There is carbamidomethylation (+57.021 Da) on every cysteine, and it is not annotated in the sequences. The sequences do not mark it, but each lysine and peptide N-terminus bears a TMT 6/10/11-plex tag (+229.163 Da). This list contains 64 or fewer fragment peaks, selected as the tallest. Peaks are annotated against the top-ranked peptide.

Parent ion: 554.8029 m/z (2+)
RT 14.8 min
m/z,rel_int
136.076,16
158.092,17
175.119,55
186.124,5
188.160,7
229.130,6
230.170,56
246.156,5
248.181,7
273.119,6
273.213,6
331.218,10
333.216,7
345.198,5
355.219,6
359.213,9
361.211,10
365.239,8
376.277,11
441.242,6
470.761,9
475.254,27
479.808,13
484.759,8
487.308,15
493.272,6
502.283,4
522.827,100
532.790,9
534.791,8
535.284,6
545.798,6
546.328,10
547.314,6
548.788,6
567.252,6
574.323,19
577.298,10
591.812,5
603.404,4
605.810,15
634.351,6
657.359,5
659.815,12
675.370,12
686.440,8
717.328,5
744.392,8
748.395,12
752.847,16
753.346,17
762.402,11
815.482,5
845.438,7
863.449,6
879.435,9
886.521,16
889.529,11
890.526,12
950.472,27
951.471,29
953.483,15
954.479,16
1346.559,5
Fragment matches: y1 +R at 175.119, y2 +A at 246.156, y5 +TST at 535.284, y6 +V at 634.351, y7 +N at 748.395, b1 +M at 361.211, b2 +N at 475.254, b3 +V at 574.323, b4 +T at 675.370, b5 +S at 762.402, b6 +T at 863.449, y1-NH3 at 158.092, y2-NH3 at 229.130, b4-H2O at 657.359, b5-H2O at 744.392, b6-H2O at 845.438, a1 at 333.216, a3 at 546.328, parent-H2O 2+ at 545.798, cleaved tag at 230.170
Best match: MNVTSTAR
Assignment confidence: 0.99
Also possible: none close
Mods: only the fixed ones
Elemental formula: C42[13C]4H82N13[15N]O15S
Theoretical neutral mass: 1107.5909 Da
Matched intensity: 35%
From protein: S-phase cyclin A-associated protein in the ER (Scaper, A0ABK0M1U7)
Protein positions: 186-193
Precursor neutral mass: 1107.591 Da
Stretches of unproven order: none

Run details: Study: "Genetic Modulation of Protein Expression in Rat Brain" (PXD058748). The sample comes from Rattus norvegicus. Conditions of this sample: material: whole brain. The digesting enzyme was trypsin. Measured on Orbitrap Fusion (HCD).